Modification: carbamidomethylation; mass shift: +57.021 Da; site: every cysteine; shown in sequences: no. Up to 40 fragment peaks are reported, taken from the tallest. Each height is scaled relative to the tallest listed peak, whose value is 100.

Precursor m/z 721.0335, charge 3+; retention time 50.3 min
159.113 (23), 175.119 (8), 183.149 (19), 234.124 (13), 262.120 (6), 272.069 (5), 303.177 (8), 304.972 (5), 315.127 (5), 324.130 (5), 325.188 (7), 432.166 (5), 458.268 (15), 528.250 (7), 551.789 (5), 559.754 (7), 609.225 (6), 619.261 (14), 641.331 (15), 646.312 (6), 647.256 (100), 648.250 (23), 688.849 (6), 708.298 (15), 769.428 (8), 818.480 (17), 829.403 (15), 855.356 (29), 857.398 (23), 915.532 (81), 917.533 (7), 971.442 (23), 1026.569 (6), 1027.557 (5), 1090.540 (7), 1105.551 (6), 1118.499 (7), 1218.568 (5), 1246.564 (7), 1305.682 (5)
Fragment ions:
234.124 int(NF-CO)
262.120 int(NF)
315.127 b5-H2O^2+
324.130 b5^2+
325.188 int(PIN)
432.166 b3
458.268 y8^2+
528.250 int(PPTTM)
559.754 b9^2+
619.261 a5
641.331 int(PPTTMI)
647.256 b5
818.480 y7
829.403 a7
857.398 b7
915.532 y8
971.442 b8
1026.569 y9-NH3
1118.499 b9
1218.568 a10
1246.564 b10
Possible sequences:
* RCDSQPINFQPPTTMIKK (0.90)
PTMs: only the fixed ones; Calculated mass: 2160.0820 Da; Share of listed intensity explained: 66%; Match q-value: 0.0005; Protein's organism: Dreissena polymorpha; Order not fixed by the main ion series: R1-D3, S4-Q5, P6-I7, P12-K18

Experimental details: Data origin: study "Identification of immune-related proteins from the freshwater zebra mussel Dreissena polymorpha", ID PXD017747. organism=Dreissena polymorpha. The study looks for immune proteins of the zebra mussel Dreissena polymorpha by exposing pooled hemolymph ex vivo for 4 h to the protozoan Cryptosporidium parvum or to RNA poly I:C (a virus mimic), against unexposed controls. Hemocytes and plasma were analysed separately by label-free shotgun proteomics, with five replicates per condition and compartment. Protease used: trypsin. Mass spectrometer: Q Exactive HF.